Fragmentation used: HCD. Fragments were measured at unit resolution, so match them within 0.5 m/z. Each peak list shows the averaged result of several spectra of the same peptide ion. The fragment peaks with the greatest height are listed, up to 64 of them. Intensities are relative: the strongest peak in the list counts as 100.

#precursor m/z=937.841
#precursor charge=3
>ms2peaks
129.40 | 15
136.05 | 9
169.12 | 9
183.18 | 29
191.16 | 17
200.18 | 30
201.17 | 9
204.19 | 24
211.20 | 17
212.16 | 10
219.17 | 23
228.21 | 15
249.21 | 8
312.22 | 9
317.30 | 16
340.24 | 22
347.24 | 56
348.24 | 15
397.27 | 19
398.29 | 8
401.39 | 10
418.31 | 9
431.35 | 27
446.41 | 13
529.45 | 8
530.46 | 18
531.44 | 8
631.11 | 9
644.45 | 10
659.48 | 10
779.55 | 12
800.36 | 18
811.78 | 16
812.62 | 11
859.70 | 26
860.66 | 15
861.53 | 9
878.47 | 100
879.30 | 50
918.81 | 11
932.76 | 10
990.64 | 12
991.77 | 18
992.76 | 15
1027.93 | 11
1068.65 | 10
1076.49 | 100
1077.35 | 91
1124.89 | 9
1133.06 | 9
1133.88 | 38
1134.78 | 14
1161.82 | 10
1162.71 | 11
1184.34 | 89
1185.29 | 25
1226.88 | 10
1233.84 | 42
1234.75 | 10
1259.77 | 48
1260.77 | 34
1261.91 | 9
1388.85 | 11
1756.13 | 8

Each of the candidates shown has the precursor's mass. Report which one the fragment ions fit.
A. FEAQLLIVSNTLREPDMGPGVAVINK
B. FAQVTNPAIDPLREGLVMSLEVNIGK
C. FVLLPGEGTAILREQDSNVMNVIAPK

Choose B, FAQVTNPAIDPLREGLVMSLEVNIGK. Matched fragment ions of the b and y series: 2 for A, 19 for B and 2 for C.

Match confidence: confident, 99%
Matched peaks:
m/z 191.16: a_2
m/z 204.19: y_2
m/z 219.17: b_2
m/z 317.30: y_3
m/z 347.24: b_3
m/z 418.31: a_4
m/z 431.35: y_4
m/z 446.41: b_4
m/z 530.46: y_5
m/z 644.45: b_6-NH3
m/z 659.48: y_6
m/z 859.70: y_8
m/z 860.66: y_8 iso1
m/z 878.47: y_16++
m/z 990.64: y_9
m/z 1027.93: y_19++
m/z 1076.49: y_20++
m/z 1259.77: y_12
m/z 1260.77: y_12 iso1
m/z 1388.85: y_13